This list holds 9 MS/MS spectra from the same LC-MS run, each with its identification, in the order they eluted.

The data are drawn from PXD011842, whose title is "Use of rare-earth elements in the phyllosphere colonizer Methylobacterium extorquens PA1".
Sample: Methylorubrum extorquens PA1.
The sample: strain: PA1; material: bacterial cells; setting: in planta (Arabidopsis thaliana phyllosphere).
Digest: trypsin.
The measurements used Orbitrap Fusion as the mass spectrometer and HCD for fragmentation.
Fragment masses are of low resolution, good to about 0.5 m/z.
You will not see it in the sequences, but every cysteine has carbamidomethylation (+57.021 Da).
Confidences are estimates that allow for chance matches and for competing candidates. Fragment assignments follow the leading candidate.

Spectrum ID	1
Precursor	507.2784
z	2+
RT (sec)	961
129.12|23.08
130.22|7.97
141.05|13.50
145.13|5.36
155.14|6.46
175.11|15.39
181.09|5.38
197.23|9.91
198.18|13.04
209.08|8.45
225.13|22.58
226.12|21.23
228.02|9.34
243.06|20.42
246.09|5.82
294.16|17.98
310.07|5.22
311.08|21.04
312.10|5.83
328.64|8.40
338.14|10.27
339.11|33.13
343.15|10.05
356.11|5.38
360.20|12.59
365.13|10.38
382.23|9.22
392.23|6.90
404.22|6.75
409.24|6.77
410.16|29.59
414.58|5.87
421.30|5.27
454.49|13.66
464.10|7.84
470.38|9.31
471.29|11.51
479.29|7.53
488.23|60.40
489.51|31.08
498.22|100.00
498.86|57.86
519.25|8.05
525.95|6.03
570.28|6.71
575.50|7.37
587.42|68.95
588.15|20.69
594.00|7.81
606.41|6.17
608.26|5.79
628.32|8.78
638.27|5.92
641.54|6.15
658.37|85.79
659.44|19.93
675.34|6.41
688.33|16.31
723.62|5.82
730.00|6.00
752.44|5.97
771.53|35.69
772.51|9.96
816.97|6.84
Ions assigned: y1 = 175.11, y2 = 246.09, y3 = 360.20, y4 = 488.23, y5 = 587.42, y5++ = 294.16, y6 = 658.37, y7 = 771.53, b2 = 243.06, b3 = 356.11, y3-NH3 = 343.15, y5-NH3 = 570.28, b2-H2O = 225.13, b3-H2O = 338.14, b3-NH3 = 339.11, b4-H2O = 409.24, b4-NH3 = 410.16, precursor-H2O++ = 498.22, y6 isotope = 659.44, y7 isotope = 772.51
Proposed peptide: QNIAVQNAR (confidence 0.99)
Elemental formula: C41H72N16O14
Calculated monoisotopic mass: 1012.5414 Da
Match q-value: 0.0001

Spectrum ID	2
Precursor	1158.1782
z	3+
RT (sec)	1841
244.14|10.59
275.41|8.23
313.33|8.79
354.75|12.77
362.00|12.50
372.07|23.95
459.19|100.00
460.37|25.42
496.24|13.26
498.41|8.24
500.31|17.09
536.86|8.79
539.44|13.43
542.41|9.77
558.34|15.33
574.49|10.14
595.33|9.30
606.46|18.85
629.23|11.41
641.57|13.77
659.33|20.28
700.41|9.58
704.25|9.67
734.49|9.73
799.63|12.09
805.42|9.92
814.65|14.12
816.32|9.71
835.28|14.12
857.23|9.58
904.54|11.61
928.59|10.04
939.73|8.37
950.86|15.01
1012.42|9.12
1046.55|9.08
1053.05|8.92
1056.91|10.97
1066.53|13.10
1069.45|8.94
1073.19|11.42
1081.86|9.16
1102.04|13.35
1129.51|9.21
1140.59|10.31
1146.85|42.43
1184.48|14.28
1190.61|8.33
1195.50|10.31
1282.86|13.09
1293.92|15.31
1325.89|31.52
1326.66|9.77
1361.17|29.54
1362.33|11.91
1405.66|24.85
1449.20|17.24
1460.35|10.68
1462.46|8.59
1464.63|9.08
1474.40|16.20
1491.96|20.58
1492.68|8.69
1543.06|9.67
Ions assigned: y4 = 459.19, y5 = 558.34, y6 = 659.33, y11++ = 595.33, y24++ = 1195.50, y27++ = 1325.89, y28++ = 1361.17, y31++ = 1491.96, b5-H2O = 372.07, b32-H2O++ = 1449.20, y4 isotope = 460.37
Proposed peptide: SGSGTTSSSASSSSTGSGSTM[+15.9949]TTTGDGDCVVTVPSKK (confidence 0.90)
Elemental formula: C133H226N40O64S2
Calculated monoisotopic mass: 3471.5101 Da
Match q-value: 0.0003

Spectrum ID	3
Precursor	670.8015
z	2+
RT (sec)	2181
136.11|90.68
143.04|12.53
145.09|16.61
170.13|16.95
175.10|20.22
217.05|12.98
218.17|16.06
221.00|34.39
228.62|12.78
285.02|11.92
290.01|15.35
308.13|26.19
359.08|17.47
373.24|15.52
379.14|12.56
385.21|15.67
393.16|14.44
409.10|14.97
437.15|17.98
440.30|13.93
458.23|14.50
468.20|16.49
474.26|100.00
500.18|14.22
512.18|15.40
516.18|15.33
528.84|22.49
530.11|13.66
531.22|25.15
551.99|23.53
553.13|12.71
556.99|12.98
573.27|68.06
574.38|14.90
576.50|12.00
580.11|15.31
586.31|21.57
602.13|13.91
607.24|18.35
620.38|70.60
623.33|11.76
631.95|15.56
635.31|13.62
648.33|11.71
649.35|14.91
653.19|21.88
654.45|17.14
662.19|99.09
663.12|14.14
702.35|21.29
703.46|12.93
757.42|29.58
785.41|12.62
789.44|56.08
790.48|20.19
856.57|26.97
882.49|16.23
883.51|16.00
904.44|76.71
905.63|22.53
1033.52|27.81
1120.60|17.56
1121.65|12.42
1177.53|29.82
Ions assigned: y1 = 175.10, y4 = 474.26, y5 = 573.27, y6 = 702.35, y7 = 789.44, y8 = 904.44, y9 = 1033.52, y10 = 1120.60, y11 = 1177.53, b2 = 221.00, b3 = 308.13, b4 = 437.15, y3-H2O = 385.21, a4 = 409.10, b3-H2O or y2 = 290.01, precursor-H2O++ = 662.19, y5 isotope = 574.38, y7 isotope = 790.48, y8 isotope = 905.63, y10 isotope = 1121.65
Proposed peptide: YGSEDSEVALDR (confidence 0.99)
Elemental formula: C55H85N15O24
Calculated monoisotopic mass: 1339.5892 Da
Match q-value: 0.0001

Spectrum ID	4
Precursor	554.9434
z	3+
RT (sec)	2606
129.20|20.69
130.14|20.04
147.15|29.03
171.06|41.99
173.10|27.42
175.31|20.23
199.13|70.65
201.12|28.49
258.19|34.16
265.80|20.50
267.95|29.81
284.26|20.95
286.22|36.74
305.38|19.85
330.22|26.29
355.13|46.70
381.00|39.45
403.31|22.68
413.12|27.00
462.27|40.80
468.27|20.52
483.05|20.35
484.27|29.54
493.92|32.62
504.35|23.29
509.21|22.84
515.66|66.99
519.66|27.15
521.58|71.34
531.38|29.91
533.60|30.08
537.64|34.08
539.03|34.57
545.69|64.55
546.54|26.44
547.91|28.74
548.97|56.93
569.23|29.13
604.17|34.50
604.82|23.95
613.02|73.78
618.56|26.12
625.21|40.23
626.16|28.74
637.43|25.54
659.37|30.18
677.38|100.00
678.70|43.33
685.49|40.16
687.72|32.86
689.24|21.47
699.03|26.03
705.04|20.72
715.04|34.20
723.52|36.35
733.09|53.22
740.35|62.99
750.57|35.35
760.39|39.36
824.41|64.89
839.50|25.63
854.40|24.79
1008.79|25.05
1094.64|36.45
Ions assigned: y1 = 147.15, y2 = 284.26, y5 = 677.38, y6 = 824.41, y7++ = 462.27, y8++ = 519.66, y9 = 1094.64, y9++ = 547.91, y10++ = 604.17, y10+++ = 403.31, y12++ = 689.24, y13++ = 733.09, y14+++ = 521.58, b2 = 199.13, b3 = 286.22, b6 = 569.23, b8 = 740.35, b9 = 839.50, b10++ = 493.92, y1-H2O = 129.20, a2 = 171.06, a3 = 258.19, y3 or y6++ = 413.12, precursor-H2O+++ = 548.97
Proposed peptide: TPSGIIGNVM[+15.9949]TYEHK (confidence 0.99)
Elemental formula: C72H115N19O24S
Calculated monoisotopic mass: 1661.8083 Da
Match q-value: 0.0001

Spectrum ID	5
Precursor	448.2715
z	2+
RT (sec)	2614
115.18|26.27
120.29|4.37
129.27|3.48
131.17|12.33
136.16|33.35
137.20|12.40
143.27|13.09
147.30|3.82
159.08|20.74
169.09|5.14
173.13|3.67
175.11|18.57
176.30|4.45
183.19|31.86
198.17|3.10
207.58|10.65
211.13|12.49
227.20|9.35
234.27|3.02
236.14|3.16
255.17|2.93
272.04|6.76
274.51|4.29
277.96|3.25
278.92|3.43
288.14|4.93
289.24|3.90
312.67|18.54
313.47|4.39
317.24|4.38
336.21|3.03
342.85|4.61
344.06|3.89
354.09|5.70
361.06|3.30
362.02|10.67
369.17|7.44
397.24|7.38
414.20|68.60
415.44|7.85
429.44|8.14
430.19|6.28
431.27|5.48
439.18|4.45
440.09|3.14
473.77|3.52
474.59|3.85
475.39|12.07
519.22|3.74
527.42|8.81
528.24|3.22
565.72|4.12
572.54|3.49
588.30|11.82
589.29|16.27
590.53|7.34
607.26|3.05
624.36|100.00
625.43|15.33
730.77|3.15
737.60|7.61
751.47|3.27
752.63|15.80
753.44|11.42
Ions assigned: y1 = 175.11, y3 = 317.24, y4 = 414.20, y4++ = 207.58, y5 = 527.42, y6 = 624.36, y6++ = 312.67, b2 = 159.08, b4 = 369.17, y4-NH3 = 397.24, a2 = 131.17, y5 isotope = 528.24, y6 isotope = 625.43
Proposed peptide: SALPLPAAR (confidence 0.99)
Elemental formula: C40H70N12O11
Calculated monoisotopic mass: 894.5287 Da
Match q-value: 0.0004

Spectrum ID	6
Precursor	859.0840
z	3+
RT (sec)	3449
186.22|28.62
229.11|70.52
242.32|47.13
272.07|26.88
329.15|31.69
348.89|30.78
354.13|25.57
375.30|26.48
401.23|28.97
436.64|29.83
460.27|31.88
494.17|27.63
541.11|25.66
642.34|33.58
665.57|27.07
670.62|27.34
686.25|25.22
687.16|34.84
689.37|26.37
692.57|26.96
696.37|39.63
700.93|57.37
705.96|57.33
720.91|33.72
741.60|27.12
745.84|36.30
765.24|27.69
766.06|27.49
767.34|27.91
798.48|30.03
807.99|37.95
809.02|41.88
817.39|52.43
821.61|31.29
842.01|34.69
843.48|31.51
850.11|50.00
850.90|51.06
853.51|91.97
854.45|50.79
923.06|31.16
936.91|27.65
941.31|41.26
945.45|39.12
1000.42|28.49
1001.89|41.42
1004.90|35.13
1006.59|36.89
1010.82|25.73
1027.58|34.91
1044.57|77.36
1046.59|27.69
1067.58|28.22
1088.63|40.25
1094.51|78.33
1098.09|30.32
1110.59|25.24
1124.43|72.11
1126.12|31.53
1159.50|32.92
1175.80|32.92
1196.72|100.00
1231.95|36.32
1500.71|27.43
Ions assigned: y3 = 329.15, y6 = 642.34, y10 = 1046.59, y19++ = 1044.57, y20++ = 1094.51, y23++ = 1231.95, y23+++ = 821.61, b3 = 242.32, b12++ = 665.57, b13++ = 700.93, b14++ = 765.24, b20++ = 1088.63, b21++ = 1124.43, y13++ or b13-NH3++ = 692.57, y18-NH3++ or y18-H2O++ = 1000.42
Proposed peptide: LAGFVAQAYRDHAEGSMEEIAPGR (confidence 0.99)
Elemental formula: C111H171N33O36S
Calculated monoisotopic mass: 2574.2285 Da
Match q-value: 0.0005

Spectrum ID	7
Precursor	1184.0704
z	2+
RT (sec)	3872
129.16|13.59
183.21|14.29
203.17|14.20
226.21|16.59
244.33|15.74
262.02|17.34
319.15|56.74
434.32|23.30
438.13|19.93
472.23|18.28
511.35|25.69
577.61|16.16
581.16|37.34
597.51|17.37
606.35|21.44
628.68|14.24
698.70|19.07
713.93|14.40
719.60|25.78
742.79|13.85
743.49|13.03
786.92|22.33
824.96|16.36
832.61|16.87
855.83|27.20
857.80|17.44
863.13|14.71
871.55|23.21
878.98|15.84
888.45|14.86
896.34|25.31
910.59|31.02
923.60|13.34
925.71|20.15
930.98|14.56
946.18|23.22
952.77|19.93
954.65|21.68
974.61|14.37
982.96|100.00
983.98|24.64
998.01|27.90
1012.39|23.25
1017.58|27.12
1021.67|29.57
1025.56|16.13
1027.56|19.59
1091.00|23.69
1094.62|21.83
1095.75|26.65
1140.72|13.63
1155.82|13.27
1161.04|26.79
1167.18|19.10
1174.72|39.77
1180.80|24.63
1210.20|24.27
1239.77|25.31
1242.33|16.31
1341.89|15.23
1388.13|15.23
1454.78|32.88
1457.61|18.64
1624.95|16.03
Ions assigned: y2 = 262.02, y3 = 319.15, y4 = 434.32, y5 = 581.16, y8 = 910.59, y9 = 1025.56, y11 = 1239.77, y13 = 1454.78, y15 = 1624.95, y18++ = 982.96, b7 = 743.49, b10 = 1027.56, b14 = 1457.61, y2-H2O = 244.33, b9-NH3 = 896.34, a5 = 472.23, precursor-H2O++ = 1174.72
Proposed peptide: VSSEPKDAVNTLTDESLFDGSR (confidence 0.99)
Elemental formula: C99H159N27O40
Calculated monoisotopic mass: 2366.1238 Da
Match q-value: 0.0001

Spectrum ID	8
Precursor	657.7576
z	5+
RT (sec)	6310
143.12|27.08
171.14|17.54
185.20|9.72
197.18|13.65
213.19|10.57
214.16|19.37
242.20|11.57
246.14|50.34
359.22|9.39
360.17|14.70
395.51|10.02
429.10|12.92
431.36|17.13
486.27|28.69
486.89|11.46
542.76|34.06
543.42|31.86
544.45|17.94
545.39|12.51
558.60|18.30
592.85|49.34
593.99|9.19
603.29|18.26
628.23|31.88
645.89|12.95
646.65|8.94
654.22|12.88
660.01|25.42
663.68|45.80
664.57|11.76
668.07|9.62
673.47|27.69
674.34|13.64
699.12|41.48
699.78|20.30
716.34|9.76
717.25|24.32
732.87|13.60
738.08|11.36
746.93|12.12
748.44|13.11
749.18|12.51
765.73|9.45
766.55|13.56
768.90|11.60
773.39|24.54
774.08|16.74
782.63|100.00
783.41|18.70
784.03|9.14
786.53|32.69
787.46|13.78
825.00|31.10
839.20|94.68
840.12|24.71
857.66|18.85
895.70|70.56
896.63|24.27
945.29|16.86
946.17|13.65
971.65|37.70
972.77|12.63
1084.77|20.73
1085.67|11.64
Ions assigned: y3 = 360.17, y4 = 431.36, y5 = 544.45, y6 = 673.47, y7 = 786.53, y8 = 857.66, y9 = 971.65, y10 = 1084.77, y12++ = 628.23, y13++ = 663.68, y14++ = 699.12, y15++ = 748.44, b2 = 246.14, b3 = 359.22, b11++ = 668.07, b13++ = 746.93, b14++ = 782.63, b15++ = 839.20, b16++ = 895.70, b17++ = 945.29, y6 isotope = 674.34, y7 isotope = 787.46, y9 isotope = 972.77, y10 isotope = 1085.67
Proposed peptide: MNIPVFHDDQHGTAIIVAAAVLNALELAGKR (confidence 0.99)
Elemental formula: C146H238N42O42S
Calculated monoisotopic mass: 3283.7500 Da
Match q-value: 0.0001

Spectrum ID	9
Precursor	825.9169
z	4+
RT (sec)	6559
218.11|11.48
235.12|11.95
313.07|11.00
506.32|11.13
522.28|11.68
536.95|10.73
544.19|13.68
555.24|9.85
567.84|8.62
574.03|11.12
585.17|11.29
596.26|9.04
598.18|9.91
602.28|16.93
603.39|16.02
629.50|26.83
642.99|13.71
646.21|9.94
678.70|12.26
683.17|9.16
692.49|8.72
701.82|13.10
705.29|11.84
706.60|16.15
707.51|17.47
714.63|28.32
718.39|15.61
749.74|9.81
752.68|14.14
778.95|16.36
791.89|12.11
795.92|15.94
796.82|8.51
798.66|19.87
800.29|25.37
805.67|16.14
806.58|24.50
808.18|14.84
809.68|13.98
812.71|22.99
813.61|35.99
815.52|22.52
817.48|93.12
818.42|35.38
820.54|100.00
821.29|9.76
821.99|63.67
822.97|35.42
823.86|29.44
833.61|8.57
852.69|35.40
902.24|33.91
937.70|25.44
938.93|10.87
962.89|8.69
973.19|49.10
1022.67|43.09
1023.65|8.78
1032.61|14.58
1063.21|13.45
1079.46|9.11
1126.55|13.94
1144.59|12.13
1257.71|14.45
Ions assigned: y2 = 218.11, y7 = 718.39, y10 = 1032.61, y16++ = 852.69, y17++ = 902.24, y18++ = 937.70, y19++ = 973.19, y20++ = 1022.67, y21++ = 1079.46, b2 = 235.12, b5 = 506.32, b12 = 1144.59, b13 = 1257.71, b16++ = 749.74, b6-H2O = 602.28
Proposed peptide: SFAAENGPALDAIVAAVAEVDAWAKDNTDAVAK (confidence 0.90)
Elemental formula: C145H226N38O50
Calculated monoisotopic mass: 3299.6310 Da
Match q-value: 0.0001